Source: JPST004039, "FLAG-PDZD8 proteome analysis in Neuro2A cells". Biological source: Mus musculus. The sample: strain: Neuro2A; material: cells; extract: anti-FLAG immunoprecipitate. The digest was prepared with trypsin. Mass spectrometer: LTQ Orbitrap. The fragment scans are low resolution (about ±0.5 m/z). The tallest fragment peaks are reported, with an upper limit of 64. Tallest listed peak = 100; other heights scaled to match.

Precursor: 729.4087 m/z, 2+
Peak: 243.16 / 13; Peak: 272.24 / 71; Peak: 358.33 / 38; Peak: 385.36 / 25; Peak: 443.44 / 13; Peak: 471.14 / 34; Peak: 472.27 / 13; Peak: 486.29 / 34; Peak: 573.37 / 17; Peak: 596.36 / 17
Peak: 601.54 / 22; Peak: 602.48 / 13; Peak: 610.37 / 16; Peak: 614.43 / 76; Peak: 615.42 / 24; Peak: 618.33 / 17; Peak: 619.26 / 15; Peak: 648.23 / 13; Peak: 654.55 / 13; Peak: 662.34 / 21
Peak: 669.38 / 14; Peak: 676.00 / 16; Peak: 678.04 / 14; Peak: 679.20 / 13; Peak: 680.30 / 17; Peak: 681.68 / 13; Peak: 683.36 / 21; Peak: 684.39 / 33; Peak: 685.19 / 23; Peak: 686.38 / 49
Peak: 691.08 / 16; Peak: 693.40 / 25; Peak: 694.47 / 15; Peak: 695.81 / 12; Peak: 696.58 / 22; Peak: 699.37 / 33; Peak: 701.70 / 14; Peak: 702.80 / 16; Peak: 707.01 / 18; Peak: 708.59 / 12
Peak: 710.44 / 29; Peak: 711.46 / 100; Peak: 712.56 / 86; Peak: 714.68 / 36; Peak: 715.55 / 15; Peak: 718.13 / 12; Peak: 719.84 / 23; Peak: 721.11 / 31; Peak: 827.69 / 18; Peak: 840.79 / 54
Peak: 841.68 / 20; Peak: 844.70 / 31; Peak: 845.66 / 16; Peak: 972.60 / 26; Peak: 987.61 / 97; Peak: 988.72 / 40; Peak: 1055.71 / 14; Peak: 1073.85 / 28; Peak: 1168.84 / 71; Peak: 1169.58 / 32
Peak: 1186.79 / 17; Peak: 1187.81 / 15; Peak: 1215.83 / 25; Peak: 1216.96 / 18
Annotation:
272.24	y2
385.36	y3
486.29	y4
614.43	y5
840.79	y7
987.61	y8
1215.83	y10
243.16	b2
358.33	b3
471.14	b4
618.33	b5
844.70	b7
972.60	b8
1073.85	b9
1186.79	b10
596.36	y5-H2O
710.44	y6-NH3
601.54	b5-NH3
1055.71	b9-H2O
443.44	a4
472.27	b4 13C
615.42	y5 13C
841.68	y7 13C
845.66	b7 13C
988.72	y8 13C
1187.81	b10 13C
1216.96	y10 13C
Peptide: [+57.0215]-GQDIFIIQTIPR
Estimated confidence: 70%
Also possible: another sequence or form, probability 30%
Precursor neutral mass: 1456.803 Da